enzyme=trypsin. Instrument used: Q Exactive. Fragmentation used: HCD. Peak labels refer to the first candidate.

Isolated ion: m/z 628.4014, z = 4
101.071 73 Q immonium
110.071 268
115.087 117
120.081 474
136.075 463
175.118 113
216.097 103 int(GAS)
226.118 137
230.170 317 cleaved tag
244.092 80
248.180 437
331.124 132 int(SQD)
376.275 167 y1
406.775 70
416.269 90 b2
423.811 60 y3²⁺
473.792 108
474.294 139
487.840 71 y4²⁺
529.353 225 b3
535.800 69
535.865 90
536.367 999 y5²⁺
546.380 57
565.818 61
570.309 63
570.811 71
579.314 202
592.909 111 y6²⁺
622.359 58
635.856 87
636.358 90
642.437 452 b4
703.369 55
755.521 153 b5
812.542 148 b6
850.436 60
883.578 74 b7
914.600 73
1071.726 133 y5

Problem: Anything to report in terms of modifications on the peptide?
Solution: Yes, this peptide carries a TMT 6/10/11-plex tag on the N-terminus, a TMT 6/10/11-plex tag on K16 and a TMT 6/10/11-plex tag on K17.

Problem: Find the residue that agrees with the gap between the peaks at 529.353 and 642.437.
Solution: With a residue mass of 113.084, leucine or isoleucine (L/I) matches the gap of 113.084.

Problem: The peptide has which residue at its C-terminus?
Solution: Lysine, K.

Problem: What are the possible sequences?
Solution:
1. [TMT6plex]-VSILIGASQDLIPQLK[TMT6plex]K[TMT6plex] | very high, 99%

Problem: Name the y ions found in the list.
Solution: y1, y3, y4, y5 and y6.

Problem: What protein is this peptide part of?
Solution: Catechol O-methyltransferase (Comt, O88587), residues 155 to 171.

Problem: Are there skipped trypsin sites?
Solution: 1 skipped, after K16.

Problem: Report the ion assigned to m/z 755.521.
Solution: Peak at m/z 755.521, assigned b5: the first 5 residues (VSILI), charge 1+.